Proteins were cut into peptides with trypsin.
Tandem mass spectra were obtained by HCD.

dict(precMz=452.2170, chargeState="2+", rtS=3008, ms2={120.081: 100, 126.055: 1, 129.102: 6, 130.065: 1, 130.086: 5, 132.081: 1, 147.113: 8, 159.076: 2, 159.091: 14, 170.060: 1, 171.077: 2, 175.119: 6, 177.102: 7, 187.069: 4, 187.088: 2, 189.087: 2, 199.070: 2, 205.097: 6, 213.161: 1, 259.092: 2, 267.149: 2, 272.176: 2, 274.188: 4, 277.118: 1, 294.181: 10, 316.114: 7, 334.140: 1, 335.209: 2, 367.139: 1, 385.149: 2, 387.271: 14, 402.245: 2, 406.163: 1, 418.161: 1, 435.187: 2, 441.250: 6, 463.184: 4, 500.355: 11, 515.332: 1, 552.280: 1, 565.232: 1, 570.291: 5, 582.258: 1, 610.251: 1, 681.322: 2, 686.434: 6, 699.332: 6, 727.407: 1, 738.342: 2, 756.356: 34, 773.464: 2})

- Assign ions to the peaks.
  m/z 147.11: y1 +K
m/z 294.18: y2 +F
m/z 441.25: y3 +F
m/z 570.29: y4 +E
m/z 699.33: y5 +E
m/z 756.36: y6 +G
m/z 205.10: b2 +FG
m/z 334.14: b3 +E
m/z 463.18: b4 +E
m/z 610.25: b5 +F
m/z 129.10: y1-H2O
m/z 130.09: y1-NH3
m/z 552.28: y4-H2O
m/z 681.32: y5-H2O
m/z 738.34: y6-H2O
m/z 187.09: b2-H2O
m/z 177.10: a2
m/z 435.19: a4
m/z 582.26: a5
m/z 259.09: internal EE
m/z 277.12: internal EF
m/z 316.11: internal GEE
m/z 406.16: internal EEF
m/z 120.08: immonium F

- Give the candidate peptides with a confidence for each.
  FGEEFFK 99%
Probable co-eluting peptide: ESWILVR, charge 2, m/z 451.76; its peaks: y1 175.12, y2 274.19, y3 387.27, y4 500.36, y5 686.43, y6 773.46